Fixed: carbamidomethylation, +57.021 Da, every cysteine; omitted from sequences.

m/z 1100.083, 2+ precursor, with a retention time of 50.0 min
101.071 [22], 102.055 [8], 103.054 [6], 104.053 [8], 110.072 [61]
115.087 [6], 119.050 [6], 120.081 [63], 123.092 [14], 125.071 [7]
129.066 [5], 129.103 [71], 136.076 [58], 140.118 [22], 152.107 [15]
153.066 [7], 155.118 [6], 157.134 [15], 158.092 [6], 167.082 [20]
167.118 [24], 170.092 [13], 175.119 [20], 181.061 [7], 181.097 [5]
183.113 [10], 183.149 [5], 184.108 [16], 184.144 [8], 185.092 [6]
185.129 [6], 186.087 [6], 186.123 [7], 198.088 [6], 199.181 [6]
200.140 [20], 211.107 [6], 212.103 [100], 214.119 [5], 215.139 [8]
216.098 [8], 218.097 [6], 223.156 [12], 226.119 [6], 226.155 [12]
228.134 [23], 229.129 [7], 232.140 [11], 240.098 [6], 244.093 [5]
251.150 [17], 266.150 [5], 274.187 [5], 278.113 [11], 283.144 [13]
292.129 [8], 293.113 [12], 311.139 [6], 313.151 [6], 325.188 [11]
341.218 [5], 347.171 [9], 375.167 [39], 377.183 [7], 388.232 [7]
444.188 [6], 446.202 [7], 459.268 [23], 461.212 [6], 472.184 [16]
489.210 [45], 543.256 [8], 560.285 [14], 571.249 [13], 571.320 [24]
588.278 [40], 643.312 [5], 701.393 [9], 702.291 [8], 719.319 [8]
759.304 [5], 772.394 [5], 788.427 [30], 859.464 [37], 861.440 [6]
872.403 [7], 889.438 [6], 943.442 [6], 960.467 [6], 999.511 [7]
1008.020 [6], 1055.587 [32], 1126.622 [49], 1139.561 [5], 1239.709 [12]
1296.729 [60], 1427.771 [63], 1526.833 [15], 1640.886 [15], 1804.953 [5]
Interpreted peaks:
y1	175.119
y2	274.187
y3	388.232
y4	459.268
y6	701.393
y7	788.427
y8	859.464
y9	1055.587
y10	1126.622
y11	1239.709
y12	1296.729
y13	1427.771
y14	1526.833
y15	1640.886
y18^2	1008.020
b2	185.129
b7	772.394
b9	960.467
y1-NH3	158.092
y18-NH3^2	999.511
b2-H2O	167.118
b9-NH3	943.442
a2	157.134
internal IPN	325.188
internal PNY	375.167
internal YNV	377.183
internal PNYN	489.210
internal PNYNV	588.278
internal PNYNVM	719.319
E immonium	102.055
M immonium	104.053
Y immonium	136.076
Top candidate: AIPNYNVMGLAK(cr)ASLEANVR [99%]
Modified residues: crotonylation on K12 | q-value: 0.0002 | Protein match: Enoyl-[acyl-carrier-protein] reductase [NADH] FabI (fabI, P0AEK5) | Protein positions: 152-171 | Order not fixed by the main ion series: A1-I2, P3-Y5, L15-E16

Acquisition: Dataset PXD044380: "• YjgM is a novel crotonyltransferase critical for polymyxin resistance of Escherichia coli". Taxonomy: Escherichia coli. Sample details: material: whole-cell protein; genotype: wild type; extract: crotonyl-lysine peptide enrichment. The peptides come from proteins digested with trypsin. Recorded with HCD fragmentation (instrument: Q Exactive).